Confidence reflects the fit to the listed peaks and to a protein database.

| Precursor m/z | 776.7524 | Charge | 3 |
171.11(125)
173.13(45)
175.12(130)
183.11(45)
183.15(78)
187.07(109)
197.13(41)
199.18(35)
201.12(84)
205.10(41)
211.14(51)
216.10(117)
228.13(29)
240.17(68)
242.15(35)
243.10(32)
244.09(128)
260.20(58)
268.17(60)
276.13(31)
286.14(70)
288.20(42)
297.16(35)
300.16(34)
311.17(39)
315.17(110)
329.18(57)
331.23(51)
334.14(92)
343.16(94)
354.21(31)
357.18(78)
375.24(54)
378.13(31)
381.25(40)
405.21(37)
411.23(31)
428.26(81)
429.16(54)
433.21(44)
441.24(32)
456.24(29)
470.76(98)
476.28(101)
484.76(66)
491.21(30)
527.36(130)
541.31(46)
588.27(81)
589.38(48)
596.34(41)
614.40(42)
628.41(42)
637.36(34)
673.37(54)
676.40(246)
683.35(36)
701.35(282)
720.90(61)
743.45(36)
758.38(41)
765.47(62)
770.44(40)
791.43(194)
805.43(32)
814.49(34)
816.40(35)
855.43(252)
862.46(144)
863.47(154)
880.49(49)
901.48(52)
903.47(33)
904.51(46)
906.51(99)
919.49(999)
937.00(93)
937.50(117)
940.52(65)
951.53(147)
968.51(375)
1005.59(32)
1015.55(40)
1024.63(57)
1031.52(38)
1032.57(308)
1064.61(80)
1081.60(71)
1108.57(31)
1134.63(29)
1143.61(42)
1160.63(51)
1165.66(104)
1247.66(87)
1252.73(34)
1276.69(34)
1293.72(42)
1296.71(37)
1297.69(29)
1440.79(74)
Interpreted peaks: [(171.11, "b2"), (260.20, "y2"), (300.16, "b3"), (329.18, "a4"), (331.23, "y3"), (357.18, "b4"), (456.24, "b5"), (527.36, "y5"), (720.90, "y13++"), (765.47, "y7"), (770.44, "y14++"), (863.47, "y16++"), (880.49, "y8"), (937.00, "y17++"), (937.50, "y17++ 13C"), (951.53, "y9"), (1064.61, "y10"), (1165.66, "y11"), (1276.69, "y12-NH3"), (1293.72, "y12"), (1440.79, "y13")]
Leading candidate: IGEGVFGEVFQTIADHTPVAIK
Match confidence: 90%
Lower-ranked matches: none
Molecular formula: C107H166N26O32; Precursor mass error: +8.2 ppm; Intensity explained: 20%; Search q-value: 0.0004; Source protein: Serine/threonine-protein kinase haspin (HASPIN, Q8TF76); Residues: 490-511; Organism: Homo sapiens
Further peaks fit a co-eluting peptide: PITEM[+15.9949]LPGILSQLGADSLTSLR (3+), giving y1 175.12, b2 211.14, y2 288.20, y4 476.28, b5 588.27, y6 676.40, b6 701.35, y7 791.43, b8 855.43, y8 862.46, y9 919.49, b9 968.51, y10 1032.57, b10 1081.60, y11 1160.63, y12 1247.66

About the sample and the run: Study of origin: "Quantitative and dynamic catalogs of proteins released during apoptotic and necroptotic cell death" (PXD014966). The biological source of the sample is Homo sapiens. Conditions of this sample: treatment: vehicle (DMSO); time: 7 h; method: label-free. Proteolysis: trypsin. Fragmentation was done with HCD.